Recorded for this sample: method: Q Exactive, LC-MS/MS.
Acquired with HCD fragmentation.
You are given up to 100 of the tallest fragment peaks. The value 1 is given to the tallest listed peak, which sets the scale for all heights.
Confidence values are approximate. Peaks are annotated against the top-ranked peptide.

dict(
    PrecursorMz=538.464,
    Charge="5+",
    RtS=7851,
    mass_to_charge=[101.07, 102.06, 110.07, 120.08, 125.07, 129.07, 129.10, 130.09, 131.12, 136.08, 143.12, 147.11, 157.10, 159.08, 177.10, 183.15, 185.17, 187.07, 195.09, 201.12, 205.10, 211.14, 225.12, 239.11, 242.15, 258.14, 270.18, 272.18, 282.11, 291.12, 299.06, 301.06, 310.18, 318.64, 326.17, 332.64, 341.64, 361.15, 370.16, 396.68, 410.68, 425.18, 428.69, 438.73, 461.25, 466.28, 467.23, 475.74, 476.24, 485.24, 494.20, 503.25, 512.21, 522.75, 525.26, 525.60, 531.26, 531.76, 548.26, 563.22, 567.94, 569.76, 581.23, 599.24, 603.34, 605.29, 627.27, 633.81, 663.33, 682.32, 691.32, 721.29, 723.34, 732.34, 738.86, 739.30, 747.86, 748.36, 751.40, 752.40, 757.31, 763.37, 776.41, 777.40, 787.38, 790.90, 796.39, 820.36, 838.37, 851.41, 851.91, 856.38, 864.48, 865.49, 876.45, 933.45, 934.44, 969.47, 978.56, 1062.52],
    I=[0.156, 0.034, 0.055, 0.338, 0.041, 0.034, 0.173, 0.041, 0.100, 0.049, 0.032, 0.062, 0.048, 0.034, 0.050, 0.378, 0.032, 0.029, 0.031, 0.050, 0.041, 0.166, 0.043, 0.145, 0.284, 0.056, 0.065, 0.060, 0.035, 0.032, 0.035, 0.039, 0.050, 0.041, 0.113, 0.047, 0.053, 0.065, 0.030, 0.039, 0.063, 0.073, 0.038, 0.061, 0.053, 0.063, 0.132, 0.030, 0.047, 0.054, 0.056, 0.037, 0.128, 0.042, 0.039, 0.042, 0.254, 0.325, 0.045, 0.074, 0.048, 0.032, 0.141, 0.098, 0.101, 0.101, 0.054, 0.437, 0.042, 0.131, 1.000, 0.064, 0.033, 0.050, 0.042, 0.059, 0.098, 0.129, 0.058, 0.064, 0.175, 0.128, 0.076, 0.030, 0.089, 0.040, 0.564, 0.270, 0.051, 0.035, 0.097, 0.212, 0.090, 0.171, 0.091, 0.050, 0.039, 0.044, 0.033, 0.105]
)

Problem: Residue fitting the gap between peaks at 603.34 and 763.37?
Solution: The peaks are 160.03 apart, matching cysteine (C) with carbamidomethylation with residue mass 160.03.

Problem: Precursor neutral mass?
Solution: Using (m/z − 1.00728) × 5, the mass is 2687.284 Da.

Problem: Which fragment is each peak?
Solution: 147.11 y1+ +K; 310.18 y2+ +Y; 466.28 y3+ +R; 603.34 y4+ +H; 763.37 y5+ +C[Carbamidomethyl]; 876.45 y6+ +L; 438.73 y6++; 503.25 y7++ +E; 1062.52 y8+ +G; 531.76 y8++; 605.29 y9++ +F; 633.81 y10++ +G; 691.32 y11++ +D; 747.86 y12++ +L; 796.39 y13++ +P; 531.26 y13+++; 239.11 b2+ +TH; 425.18 b4+ +GE; 512.21 b5+ +S; 599.24 b6+ +S; 757.31 b8+ +TG; 856.38 b9+ +V; 428.69 b9++; 969.47 b10+ +L; 485.24 b10++; 129.10 y1-H2O+; 130.09 y1-NH3+; 682.32 y11-H2O++; 738.86 y12-H2O++; 787.38 y13-H2O++; 851.41 y14-H2O++; 851.91 y14-NH3++; 494.20 b5-H2O+; 581.23 b6-H2O+; 291.12 b6-H2O++; 341.64 b7-H2O++; 739.30 b8-H2O+; 370.16 b8-H2O++; 838.37 b9-H2O+; 157.10 int(GV); 159.08 int(TG); 177.10 int(GF-CO); 183.15 int(PL-CO); 187.07 int(GE); 195.09 int(HG); 205.10 int(GF); 211.14 int(PL); 242.15 int(LQ); 258.14 int(TGV); 270.18 int(GVL); 326.17 int(PLD); 101.07 imm Q; 102.06 imm E; 110.07 imm H; 120.08 imm F; 136.08 imm Y; 748.36 y12++ M+1

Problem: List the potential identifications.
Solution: THGESSTGVLQPLDGFGELC[Carbamidomethyl]HRYK
Chance of being right: 99%

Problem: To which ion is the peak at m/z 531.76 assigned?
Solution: Peak m/z 531.76 -> y8++: the last 8 residues (GELCHRYK), charge 2+.

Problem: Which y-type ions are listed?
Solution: y1, y2, y3, y4, y5, y6, y7, y8, y9, y10, y11, y12 and y13.

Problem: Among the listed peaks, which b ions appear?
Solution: b2, b4, b5, b6, b8, b9 and b10.

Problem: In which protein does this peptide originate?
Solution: Alanine--glyoxylate aminotransferase (AGXT, P21549), residues 154 to 177.